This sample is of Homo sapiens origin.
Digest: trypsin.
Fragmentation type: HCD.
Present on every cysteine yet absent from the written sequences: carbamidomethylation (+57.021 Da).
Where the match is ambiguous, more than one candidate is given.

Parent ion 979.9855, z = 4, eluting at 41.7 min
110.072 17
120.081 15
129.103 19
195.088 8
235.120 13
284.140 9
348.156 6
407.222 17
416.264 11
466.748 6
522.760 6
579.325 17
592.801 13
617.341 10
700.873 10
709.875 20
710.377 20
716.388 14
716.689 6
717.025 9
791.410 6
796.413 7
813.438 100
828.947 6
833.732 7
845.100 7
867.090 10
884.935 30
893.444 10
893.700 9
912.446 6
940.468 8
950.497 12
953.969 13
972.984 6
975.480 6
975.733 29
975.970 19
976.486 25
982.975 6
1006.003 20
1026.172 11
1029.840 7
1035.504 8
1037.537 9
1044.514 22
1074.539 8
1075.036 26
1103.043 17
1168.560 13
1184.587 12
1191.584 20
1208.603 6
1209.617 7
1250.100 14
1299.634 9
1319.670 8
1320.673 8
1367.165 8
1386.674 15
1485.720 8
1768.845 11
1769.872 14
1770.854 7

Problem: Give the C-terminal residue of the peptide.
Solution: R, that is, arginine.

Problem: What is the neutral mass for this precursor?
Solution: Using (m/z − 1.00728) × 4, the mass is 3915.913 Da.

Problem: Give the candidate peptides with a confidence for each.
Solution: FAELRSPNEFKVYMGHGGKPWVSDFSHPHYLAGR
How sure: 0.99

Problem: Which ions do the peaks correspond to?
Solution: imm(H) 110.07, imm(F) 120.08, internal GH 195.09, internal HP 235.12, internal PW 284.14, b3 348.16, y7++ 407.22, y4 416.26, b9++ 522.76, y5 579.33, y10++ 592.80, b5 617.34, b12-H2O++ 700.87, b12++ 709.88, b12++ isotope 710.38, y6 716.39, y19+++ 716.69, b19+++ 717.03, b13++ 791.41, y7-NH3 796.41, y7 813.44, y22+++ 833.73, y15++ 884.94, y16-NH3++ 940.47, y8 950.50, b16++ 953.97, precursor-H2O++++ 975.48, precursor-NH3++++ 975.73, y18++ 1006.00, b27+++ 1035.50, y9 1037.54, b9 1044.51, y19++ 1074.54, b19++ 1075.04, y20++ 1103.04, y21++ 1168.56, y10 1184.59, b10 1191.58, y22++ 1250.10, y11 1299.63, b11 1319.67, b11 isotope 1320.67, b24++ 1367.17, y12 1386.67, y13 1485.72, y15 1768.85, b15 1769.87

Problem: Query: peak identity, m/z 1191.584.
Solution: m/z 1191.584 is identified as b10, representing the first 10 residues (FAELRSPNEF), charge 1+.